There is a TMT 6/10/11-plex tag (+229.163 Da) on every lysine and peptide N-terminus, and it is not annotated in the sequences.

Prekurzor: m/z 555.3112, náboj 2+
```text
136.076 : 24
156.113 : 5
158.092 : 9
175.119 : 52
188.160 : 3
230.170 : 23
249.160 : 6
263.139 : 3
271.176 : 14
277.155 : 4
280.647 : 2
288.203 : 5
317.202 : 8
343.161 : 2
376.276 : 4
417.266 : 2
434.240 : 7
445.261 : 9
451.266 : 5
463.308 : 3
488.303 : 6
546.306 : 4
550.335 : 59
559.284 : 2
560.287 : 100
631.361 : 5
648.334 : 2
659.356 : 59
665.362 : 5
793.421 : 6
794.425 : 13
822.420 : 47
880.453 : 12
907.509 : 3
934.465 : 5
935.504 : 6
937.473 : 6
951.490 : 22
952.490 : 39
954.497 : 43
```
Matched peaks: 175.119: y1 +R, 288.203: y2 +L, 451.266: y3 +Y, 550.335: y4 +V, 665.362: y5 +D, 793.421: y6 +Q, 317.202: b1 +S, 445.261: b2 +Q, 560.287: b3 +D, 659.356: b4 +V, 822.420: b5 +Y, 935.504: b6 +L, 158.092: y1-NH3, 271.176: y2-NH3, 434.240: y3-NH3, 648.334: y5-NH3, 417.266: a2, 631.361: a4, 794.425: a5, 907.509: a6, 546.306: p-H2O++, 249.160: internal YL-CO, 263.139: internal VY, 277.155: internal YL, 343.161: internal QDV, 136.076: imm. Y, 230.170: whole tag
Putative peptide: SQDVYLR (99%)
Chemical formula: C46[13C]4H81N12[15N]O15; Error: -0.1 ppm; Intensity explained: 76%; Precursor neutral mass: 1108.608 Da; Order not fixed by the main ion series: none

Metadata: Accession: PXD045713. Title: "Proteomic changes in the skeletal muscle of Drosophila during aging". This one is from Drosophila melanogaster. The protease used was trypsin. MS/MS on Orbitrap Fusion, fragmentation by HCD.